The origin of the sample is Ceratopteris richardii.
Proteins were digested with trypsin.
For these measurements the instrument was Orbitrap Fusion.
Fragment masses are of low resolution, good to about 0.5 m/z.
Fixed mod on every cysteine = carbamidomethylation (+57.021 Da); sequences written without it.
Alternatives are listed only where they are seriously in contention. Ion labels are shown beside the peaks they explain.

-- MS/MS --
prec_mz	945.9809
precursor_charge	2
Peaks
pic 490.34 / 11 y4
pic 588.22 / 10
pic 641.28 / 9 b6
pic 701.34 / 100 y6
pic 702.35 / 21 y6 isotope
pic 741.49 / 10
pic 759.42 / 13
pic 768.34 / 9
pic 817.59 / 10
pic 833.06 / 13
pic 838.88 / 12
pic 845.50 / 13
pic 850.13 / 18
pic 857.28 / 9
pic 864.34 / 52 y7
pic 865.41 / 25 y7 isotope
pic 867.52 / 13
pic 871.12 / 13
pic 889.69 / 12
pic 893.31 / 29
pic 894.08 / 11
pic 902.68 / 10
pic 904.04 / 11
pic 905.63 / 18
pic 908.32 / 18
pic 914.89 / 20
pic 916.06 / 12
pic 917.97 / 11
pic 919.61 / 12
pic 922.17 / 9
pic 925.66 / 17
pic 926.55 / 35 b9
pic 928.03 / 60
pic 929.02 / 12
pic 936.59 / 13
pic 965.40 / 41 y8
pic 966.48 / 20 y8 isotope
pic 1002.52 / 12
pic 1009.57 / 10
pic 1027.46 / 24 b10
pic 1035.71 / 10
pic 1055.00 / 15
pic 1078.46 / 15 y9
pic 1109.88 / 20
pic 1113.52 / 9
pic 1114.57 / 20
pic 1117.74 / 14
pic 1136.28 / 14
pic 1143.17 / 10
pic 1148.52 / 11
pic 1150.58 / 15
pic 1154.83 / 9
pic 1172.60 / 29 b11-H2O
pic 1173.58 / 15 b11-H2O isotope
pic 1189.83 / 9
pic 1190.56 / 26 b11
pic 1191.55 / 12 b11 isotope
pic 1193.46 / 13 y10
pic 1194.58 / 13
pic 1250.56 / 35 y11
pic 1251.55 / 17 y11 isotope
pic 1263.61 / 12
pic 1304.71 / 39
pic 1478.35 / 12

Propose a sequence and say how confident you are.
1. LALDEVGDLTYPNPAFR - confident, 99%

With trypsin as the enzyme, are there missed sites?
No site was missed.

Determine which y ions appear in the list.
y4, y6, y7, y8, y9, y10 and y11.